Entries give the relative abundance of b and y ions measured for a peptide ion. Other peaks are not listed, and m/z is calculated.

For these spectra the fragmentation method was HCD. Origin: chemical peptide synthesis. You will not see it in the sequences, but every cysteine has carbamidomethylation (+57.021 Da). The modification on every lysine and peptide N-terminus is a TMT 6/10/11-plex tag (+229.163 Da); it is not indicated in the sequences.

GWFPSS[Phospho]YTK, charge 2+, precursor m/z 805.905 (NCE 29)
287.192 <0.230> b1
376.276 <0.470> y1
473.271 <0.560> b2
477.323 <0.150> y2
620.339 <1.000> b3
640.387 <0.380> y3
717.392 <0.030> b4
804.424 <0.100> b5
991.470 <0.200> y6

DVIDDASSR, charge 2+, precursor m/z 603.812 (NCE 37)
175.119 <0.280> y1
262.151 <0.060> y2
345.197 <0.430> b1
349.183 <0.050> y3
420.220 <1.000> y4
444.266 <0.340> b2
535.247 <0.560> y5
557.350 <0.240> b3
650.274 <0.100> y6
672.377 <0.500> b4
763.358 <0.140> y7
787.404 <0.990> b5
858.441 <0.210> b6
862.427 <0.370> y8
945.473 <0.120> b7

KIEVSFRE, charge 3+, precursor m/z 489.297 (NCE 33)
148.060 <0.150> y1
294.218 <0.380> b1++
304.162 <0.050> y2
350.760 <0.170> b2++
415.281 <0.700> b3++
451.230 <0.070> y3
464.815 <0.400> b4++
508.331 <1.000> b5++
538.262 <0.140> y4
581.865 <0.460> b6++
587.428 <0.040> b1
637.330 <0.270> y5
766.373 <0.200> y6
879.457 <0.180> y7